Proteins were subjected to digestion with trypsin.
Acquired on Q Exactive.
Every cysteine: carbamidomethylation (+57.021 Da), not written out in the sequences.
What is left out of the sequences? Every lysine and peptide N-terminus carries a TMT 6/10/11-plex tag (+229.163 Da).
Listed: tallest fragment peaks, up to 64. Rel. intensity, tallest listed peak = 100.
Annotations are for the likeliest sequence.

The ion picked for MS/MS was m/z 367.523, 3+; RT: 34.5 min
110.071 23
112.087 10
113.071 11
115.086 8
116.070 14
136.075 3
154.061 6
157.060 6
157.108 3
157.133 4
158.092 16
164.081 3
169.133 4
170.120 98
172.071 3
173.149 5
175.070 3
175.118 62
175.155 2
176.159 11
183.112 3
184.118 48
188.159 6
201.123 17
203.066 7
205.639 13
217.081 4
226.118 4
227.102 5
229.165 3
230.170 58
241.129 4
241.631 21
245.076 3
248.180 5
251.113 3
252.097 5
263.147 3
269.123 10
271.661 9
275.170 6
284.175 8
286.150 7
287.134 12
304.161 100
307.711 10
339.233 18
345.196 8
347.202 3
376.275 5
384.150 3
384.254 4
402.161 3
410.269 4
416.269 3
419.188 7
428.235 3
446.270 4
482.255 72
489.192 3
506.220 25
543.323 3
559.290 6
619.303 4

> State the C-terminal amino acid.
Arginine (R).

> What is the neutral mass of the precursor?
Taking the proton mass 1.00728 off the m/z and then multiplying by 3 gives 1099.547 Da.

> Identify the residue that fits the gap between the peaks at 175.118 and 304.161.
That is a gap of 129.043, so it matches glutamate (E) (residue mass 129.043).

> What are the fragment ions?
175.118 -> y1 | 304.161 -> y2 | 419.188 -> y3 | 506.220 -> y4 | 619.303 -> y5 | 184.118 -> b1 2+ | 482.255 -> b2 | 241.631 -> b2 2+ | 157.108 -> y1-H2O | 158.092 -> y1-NH3 | 286.150 -> y2-H2O | 287.134 -> y2-NH3 | 402.161 -> y3-NH3 | 489.192 -> y4-NH3 | 339.233 -> a1 | 175.070 -> internal-SD-CO | 183.112 -> internal-IS-H2O | 201.123 -> internal-IS | 203.066 -> internal-SD | 217.081 -> internal-DE-CO | 245.076 -> internal-DE | 110.071 -> Imm-H | 112.087 -> Imm-R-NH3 | 230.170 -> intact tag

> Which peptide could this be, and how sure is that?
HDISDER
Certainty: high

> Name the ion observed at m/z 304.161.
The ion observed at m/z 304.161 is y2. It represents the last 2 residues (ER), charge 1+.